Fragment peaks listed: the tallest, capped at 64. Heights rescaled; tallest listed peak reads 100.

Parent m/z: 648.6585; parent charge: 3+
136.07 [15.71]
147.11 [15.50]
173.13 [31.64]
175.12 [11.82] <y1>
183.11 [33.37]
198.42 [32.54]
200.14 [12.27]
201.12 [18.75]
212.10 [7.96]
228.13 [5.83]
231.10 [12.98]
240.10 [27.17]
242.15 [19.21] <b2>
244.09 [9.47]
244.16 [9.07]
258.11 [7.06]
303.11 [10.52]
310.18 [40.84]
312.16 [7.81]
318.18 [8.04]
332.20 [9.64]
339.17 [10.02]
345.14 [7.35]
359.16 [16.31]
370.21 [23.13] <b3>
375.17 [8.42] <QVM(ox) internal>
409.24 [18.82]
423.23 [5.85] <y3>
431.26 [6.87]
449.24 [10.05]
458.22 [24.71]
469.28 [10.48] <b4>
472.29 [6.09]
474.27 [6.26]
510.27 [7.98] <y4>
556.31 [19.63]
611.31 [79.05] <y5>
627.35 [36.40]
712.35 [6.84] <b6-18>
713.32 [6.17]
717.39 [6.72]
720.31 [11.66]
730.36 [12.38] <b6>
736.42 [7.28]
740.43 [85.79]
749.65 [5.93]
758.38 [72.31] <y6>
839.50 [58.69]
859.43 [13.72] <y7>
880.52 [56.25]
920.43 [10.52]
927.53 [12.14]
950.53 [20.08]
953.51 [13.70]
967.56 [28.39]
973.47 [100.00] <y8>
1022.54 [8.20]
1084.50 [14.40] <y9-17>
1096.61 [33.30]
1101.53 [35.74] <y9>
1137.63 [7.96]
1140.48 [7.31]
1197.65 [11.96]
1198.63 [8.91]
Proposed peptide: LQQVM(ox)NIQNTFTSFTR
Posterior probability: 0.99
Modifications: oxidation on M5
Molecular formula: C84H134N24O27S
Calculated mass: 1942.9571 Da
Precursor error: -1.8 ppm
Cleavages seen: 12 of 15
Precursor neutral mass: 1942.954 Da
Stretches of unproven order: L1-Q2, M5-N6, F14-T15
Probable co-eluting peptide: VTEQVLAFVYK (2+), giving 147.11 [y1]; 201.12 [b2]; 310.18 [y2]; 409.24 [y3]; 458.22 [b4]; 556.31 [y4]; 627.35 [y5]; 740.43 [y6]; 839.50 [y7]; 967.56 [y8]; 1096.61 [y9]; 1197.65 [y10]

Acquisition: The sample originates from Schistosoma mansoni. Peptides were generated by digestion with trypsin. Measured on Q Exactive HF.